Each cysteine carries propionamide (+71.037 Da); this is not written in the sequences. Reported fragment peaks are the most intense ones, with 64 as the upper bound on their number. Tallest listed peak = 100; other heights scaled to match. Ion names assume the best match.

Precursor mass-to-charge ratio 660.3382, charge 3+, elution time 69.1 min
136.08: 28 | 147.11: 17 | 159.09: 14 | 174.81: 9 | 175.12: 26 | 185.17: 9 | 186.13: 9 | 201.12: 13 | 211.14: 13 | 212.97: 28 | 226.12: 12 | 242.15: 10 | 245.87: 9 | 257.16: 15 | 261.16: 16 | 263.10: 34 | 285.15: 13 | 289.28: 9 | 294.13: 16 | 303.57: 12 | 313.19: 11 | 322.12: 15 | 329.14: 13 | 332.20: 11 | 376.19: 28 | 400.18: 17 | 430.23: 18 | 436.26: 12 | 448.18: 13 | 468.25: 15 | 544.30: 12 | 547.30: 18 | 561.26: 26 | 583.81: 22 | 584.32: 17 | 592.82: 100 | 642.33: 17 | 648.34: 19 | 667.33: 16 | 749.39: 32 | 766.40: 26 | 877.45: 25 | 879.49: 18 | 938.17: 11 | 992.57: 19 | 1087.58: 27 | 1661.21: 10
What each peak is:
ion	m/z
y1	175.12
a2	294.13
b2	322.12
y8-H2O++	430.23
internal PPLQ	436.26
y10++	544.30
y5	547.30
y11-H2O++	583.81
y11++	592.82
y6	648.34
y7	749.39
y8	877.45
y10	1087.58
Putative IDs:
* FCTTLSAPPLQTTGPFAR (prob. 90%)
Modified residues: only the fixed ones
Formula: C89H139N23O26S
Theoretical neutral mass: 1977.9982 Da
Intensity explained: 39%
Backbone bonds with an ion: 8 of 17
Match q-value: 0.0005
Organism: Bos taurus
Order taken from the database: F1-C2, T3-A7, P9-L10, G14-A17

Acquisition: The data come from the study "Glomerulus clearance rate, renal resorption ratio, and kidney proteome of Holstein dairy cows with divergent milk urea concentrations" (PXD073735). Species sampled: Bos taurus. Sample conditions: strain: German Holstein; material: kidney cortex and medulla; medium: total mixed ration, 15% crude protein. The protease used was trypsin. The instrument used was Q Exactive HF.